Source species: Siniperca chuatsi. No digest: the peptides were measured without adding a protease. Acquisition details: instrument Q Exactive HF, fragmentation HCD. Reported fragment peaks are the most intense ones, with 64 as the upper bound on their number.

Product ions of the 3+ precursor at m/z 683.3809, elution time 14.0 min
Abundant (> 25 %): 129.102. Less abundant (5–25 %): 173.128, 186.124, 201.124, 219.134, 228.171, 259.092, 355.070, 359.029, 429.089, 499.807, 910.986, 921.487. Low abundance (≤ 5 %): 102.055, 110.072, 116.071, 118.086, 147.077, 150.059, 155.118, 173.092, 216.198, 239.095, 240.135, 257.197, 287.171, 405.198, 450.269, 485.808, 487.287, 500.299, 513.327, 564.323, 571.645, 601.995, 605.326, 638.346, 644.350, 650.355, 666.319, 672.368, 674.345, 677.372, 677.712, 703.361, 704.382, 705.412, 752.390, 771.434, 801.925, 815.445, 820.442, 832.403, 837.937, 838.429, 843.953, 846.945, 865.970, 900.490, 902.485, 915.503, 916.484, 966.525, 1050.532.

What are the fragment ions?
118.086 y1, 219.134 y2, 705.412 y7, 820.442 y8, 921.487 y9, 1050.532 y10, 846.945 y17++, 910.986 y18++, 650.355 y19+++, 228.171 b2, 450.269 b9++, 499.807 b10++, 564.323 b11++, 672.368 b13++, 815.445 b16++, 865.970 b17++, 915.503 b18++, 201.124 y2-H2O, 837.937 y17-H2O++, 838.429 y17-NH3++, 966.525 y19-NH3++, 677.372 prec-H2O+++, 287.171 internal-TGK, 102.055 immonium E

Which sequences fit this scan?
VKKEGGKATVETDTGKTVTV - 0.99